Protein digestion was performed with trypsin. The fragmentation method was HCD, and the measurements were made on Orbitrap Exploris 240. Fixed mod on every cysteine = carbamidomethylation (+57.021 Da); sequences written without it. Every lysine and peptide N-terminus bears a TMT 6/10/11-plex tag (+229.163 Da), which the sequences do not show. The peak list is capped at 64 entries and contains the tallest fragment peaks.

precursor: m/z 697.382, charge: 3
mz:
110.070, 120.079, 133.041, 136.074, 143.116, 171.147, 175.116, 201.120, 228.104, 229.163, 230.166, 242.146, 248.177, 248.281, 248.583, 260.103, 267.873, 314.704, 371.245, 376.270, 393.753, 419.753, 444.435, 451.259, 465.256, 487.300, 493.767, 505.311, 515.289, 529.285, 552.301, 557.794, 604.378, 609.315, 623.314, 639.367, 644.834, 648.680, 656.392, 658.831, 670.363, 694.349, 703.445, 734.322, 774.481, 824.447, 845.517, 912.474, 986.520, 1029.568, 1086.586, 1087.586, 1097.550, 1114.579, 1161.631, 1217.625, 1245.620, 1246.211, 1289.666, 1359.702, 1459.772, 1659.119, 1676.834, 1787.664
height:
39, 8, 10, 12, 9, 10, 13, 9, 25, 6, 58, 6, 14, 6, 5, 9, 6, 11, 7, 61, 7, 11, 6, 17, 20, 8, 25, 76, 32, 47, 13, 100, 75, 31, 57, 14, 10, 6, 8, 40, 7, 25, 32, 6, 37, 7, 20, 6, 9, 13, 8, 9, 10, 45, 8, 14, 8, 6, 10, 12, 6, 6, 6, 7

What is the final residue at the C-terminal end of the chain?
K = lysine.

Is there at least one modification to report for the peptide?
No, none.

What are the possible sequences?
1) RAAQLCGAGMAAVVEK: 99%

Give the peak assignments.
133.041 -> imm(C(cam)), 230.166 -> cleaved tag, 242.146 -> internal-QL, 260.103 -> internal-AGM, 376.270 -> y1, 465.256 -> b6^2+, 487.300 -> y2-H2O, 493.767 -> b7^2+, 505.311 -> y2, 529.285 -> b8^2+, 557.794 -> b9^2+, 604.378 -> y3, 623.314 -> b10^2+, 639.367 -> b4-NH3, 656.392 -> b4, 658.831 -> b11^2+, 694.349 -> b12^2+, 703.445 -> y4, 774.481 -> y5, 845.517 -> y6, 912.474 -> b6-NH3, 986.520 -> b7, 1086.586 -> a9, 1087.586 -> y9-NH3, 1097.550 -> b9-NH3, 1114.579 -> b9, 1161.631 -> y10, 1217.625 -> a10, 1245.620 -> b10